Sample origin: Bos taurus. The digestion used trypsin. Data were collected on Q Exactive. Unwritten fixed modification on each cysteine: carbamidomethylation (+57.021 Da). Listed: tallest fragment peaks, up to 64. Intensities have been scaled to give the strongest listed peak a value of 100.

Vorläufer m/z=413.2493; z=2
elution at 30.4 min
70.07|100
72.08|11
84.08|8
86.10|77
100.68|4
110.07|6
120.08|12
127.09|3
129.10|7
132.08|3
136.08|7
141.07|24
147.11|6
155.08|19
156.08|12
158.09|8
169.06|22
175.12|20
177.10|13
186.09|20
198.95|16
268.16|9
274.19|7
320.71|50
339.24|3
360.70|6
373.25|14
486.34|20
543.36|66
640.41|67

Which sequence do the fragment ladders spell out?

For precursor m/z 413.2493 and charge 2+: neutral mass 824.484 Da.

y ladder from the C-terminus, baseline water + proton = 19.018:
y1 175.12: +156.10 = R
y2 274.19: +99.07 = V
y3 373.25: +99.06 = V
y4 486.34: +113.09 = L/I
y5 543.36: +57.02 = G
y6 640.41: +97.05 = P
Step from the final y ion to the whole peptide (MH+): 185.08 = a gap that could be A + N, or G + Q

Sequence with mass gaps: [gap 185.08]PGLVVR. L stands for leucine or isoleucine, which have the same mass.

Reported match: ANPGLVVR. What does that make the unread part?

185.08 = AN (calculated 185.080)
Its calculated mass is 824.487 Da, and the precursor gives 824.484.

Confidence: 99%
Explained peaks:
175.12: y1
274.19: y2
373.25: y3
486.34: y4
543.36: y5
640.41: y6
320.71: y6++
186.09: b2
169.06: b2-NH3
158.09: a2
127.09: internal PG-CO
155.08: internal PG
268.16: internal PGL
70.07: imm P
72.08: imm V
86.10: imm L/I